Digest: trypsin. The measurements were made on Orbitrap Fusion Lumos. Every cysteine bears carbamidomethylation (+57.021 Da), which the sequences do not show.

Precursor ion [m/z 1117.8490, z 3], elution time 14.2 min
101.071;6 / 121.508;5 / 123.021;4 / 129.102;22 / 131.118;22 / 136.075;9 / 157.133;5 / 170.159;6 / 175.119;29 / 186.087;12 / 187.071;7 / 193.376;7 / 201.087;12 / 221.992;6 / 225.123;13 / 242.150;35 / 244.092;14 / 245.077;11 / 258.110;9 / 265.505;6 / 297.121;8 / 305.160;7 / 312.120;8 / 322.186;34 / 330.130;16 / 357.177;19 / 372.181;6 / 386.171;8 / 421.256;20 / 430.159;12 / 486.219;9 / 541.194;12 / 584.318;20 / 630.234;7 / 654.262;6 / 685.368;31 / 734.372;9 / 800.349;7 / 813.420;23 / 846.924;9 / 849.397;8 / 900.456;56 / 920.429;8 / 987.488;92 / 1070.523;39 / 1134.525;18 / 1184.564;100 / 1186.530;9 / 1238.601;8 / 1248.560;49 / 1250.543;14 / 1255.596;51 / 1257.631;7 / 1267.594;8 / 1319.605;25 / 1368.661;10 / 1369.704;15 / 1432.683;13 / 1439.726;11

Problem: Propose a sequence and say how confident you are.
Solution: LQDEGQEAEGEKYIEEALANM[Oxidation]SSQTYVFR
Chance of being right: 99%

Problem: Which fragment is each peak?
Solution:
101.071,imm. Q
136.075,imm. Y
175.119,y1+
186.087,internal-GQ
187.071,internal-EG
201.087,internal-EA
225.123,b2-NH3+
242.150,b2+
244.092,internal-QD
245.077,internal-DE
258.110,internal-QE
305.160,y2-NH3+
312.120,internal-EAE-H2O
322.186,y2+
330.130,internal-EAE
357.177,b3+
421.256,y3+
430.159,internal-QDEG
486.219,b4+
584.318,y4+
685.368,y5+
800.349,b7+
813.420,y6+
900.456,y7+
987.488,y8+
1070.523,y9-CH4SO+
1134.525,y9+
1184.564,y10-CH4SO+
1248.560,y10+
1267.594,y22-H2O++
1319.605,y11+
1432.683,y12+
1439.726,y13-CH4SO+

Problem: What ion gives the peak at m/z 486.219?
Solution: m/z 486.219 represents b4+, namely the first 4 residues (LQDE), charge 1+.

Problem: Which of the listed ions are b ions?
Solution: b2, b3, b4 and b7.

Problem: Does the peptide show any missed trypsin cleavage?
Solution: Cleavage was missed after K12, for a total of 1.